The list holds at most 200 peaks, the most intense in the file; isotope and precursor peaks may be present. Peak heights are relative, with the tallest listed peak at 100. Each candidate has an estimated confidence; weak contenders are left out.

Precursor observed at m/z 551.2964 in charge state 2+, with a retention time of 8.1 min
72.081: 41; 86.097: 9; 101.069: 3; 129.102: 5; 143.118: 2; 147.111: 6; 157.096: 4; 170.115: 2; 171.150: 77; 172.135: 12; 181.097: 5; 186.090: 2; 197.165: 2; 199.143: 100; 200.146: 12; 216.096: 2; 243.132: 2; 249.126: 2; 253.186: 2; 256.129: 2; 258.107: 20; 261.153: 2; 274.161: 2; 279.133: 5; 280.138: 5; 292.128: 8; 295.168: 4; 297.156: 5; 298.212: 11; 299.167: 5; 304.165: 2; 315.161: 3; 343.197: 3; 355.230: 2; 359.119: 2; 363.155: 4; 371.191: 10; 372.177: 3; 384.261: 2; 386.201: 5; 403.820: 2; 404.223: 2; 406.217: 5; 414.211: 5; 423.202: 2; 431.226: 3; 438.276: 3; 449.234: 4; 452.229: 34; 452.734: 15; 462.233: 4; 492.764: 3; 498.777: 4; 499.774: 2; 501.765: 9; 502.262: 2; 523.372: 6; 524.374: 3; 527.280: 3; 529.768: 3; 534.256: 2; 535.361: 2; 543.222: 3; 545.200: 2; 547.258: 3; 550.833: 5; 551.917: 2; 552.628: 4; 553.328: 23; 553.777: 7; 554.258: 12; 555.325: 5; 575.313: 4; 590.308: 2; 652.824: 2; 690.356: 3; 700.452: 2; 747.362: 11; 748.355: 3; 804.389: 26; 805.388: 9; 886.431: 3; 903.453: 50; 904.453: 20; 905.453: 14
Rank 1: VVVGGDLSNNK (confident, 99%)
Formula: C46H80N14O17
Calculated mass: 1100.5826 Da
Precursor mass error: -3.9 ppm
Explained intensity: 65%
Protein: Pyruvate kinase (pykA, G4T2L7)
Location: 147-157
Residues the ladder does not order: G5-D6, S8-N9
Matched peaks: 147.11 (y1 +K) | 261.15 (y2 +N) | 462.23 (y4 +SN) | 575.31 (y5 +L) | 747.36 (y7 +GD) | 804.39 (y8 +G) | 903.45 (y9 +V) | 452.23 (y9^2+) | 501.77 (y10^2+ +V) | 199.14 (b2 +VV) | 298.21 (b3 +V) | 355.23 (b4 +G) | 527.28 (b6 +GD) | 129.10 (y1-H2O) | 886.43 (y9-NH3) | 492.76 (y10-H2O^2+) | 171.15 (a2) | 157.10 (internal VG) | 72.08 (immonium V) | 86.10 (immonium L/I) | 200.15 (b2 isotope) | 452.73 (y9^2+ isotope) | 502.26 (y10^2+ isotope) | 805.39 (y8 isotope) | 904.45 (y9 isotope) | 905.45 (y9 2nd isotope)

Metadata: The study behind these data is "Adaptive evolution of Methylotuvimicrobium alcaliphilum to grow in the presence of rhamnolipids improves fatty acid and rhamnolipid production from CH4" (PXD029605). The biological material was derived from Methylotuvimicrobium alcaliphilum 20Z. Sample details: material: cells; medium: Pi medium with methane. Enzymatic digestion was performed using trypsin. Analysis was carried out on 6550 iFunnel Q-TOF LC/MS.